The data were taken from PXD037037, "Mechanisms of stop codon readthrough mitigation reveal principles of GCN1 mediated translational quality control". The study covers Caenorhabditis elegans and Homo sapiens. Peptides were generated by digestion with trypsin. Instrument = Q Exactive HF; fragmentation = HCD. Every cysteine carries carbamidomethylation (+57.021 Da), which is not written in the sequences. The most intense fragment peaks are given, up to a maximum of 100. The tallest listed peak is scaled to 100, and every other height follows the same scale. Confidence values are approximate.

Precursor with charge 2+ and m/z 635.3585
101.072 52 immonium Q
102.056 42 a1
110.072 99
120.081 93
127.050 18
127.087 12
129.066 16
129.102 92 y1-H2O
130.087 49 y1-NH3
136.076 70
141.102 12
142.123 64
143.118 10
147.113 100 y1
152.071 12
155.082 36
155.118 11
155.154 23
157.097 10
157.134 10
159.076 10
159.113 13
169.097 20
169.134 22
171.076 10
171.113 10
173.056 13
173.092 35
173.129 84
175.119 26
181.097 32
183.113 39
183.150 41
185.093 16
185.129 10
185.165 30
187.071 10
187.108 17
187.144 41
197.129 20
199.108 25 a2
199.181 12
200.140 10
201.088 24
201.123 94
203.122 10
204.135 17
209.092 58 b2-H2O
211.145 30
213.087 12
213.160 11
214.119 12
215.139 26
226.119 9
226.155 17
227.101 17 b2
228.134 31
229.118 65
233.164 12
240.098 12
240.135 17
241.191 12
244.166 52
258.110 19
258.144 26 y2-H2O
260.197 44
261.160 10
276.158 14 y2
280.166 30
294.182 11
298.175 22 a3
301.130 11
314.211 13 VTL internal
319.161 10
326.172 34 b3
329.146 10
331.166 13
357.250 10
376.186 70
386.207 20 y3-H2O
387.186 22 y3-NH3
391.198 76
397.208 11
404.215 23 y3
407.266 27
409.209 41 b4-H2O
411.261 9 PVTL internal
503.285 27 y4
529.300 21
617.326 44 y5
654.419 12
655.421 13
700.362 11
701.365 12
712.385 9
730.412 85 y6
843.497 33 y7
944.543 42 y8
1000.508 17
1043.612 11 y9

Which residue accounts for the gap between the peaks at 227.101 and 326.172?
Between the peaks lies a gap of 99.071, matching valine (V), for which the residue mass is 99.068.

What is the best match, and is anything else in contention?
EPVTLLNVQEK, near certain